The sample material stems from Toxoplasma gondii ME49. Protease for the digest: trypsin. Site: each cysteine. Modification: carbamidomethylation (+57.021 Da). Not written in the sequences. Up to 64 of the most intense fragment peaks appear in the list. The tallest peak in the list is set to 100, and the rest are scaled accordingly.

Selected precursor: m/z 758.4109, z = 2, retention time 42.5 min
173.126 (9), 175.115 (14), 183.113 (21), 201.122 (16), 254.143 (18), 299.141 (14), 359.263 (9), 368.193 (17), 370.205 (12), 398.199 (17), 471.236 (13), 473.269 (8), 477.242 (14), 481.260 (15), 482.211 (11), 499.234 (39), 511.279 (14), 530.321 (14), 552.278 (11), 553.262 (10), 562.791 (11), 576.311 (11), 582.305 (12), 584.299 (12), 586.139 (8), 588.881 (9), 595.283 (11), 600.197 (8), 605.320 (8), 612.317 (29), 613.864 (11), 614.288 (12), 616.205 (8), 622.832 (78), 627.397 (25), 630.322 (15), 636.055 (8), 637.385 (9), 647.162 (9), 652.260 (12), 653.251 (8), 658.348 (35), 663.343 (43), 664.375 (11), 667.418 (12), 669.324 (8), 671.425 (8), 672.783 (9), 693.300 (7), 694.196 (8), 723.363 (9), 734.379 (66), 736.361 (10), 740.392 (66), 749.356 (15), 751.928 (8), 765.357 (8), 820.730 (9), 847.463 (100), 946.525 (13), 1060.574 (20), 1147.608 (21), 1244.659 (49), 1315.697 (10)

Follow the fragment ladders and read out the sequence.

Precursor at m/z 758.4109 and 2+, hence neutral mass 1514.807 Da.

y-ion ladder, read starting at the C-terminus, from H2O plus a proton (19.018):
y ion 477.242: +458.224 = residues not identified by this step
y ion 576.311: +99.069 = V
y ion 663.343: +87.032 = S
y ion 734.379: +71.036 = A
y ion 847.463: +113.084 = L/I
y ion 946.525: +99.062 = V
y ion 1060.574: +114.049 = N
y ion 1147.608: +87.034 = S
y ion 1244.659: +97.051 = P
y ion 1315.697: +71.038 = A
End of the y ladder to MH+: 200.12 = possibly L/I + S, or T + V (order not shown)

Result: [gap 200.12]APSNVLASV[gap 458.224], incomplete where a mass is shown. I and L are not distinguished.

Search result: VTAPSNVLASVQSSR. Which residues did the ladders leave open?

Gap 200.12 -> VT (200.116)
Gap 458.224 -> QSSR (458.224)
The whole peptide comes to 1514.805 Da, against 1514.807 measured.

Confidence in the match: confident, 99%
Peak assignments:
m/z 477.242: y4
m/z 576.311: y5
m/z 663.343: y6
m/z 734.379: y7
m/z 847.463: y8
m/z 946.525: y9
m/z 1060.574: y10
m/z 1147.608: y11
m/z 1244.659: y12
m/z 622.832: y12²⁺
m/z 1315.697: y13
m/z 658.348: y13²⁺
m/z 201.122: b2
m/z 183.113: b2-H2O
m/z 552.278: b6-H2O
m/z 553.262: b6-NH3
m/z 173.126: a2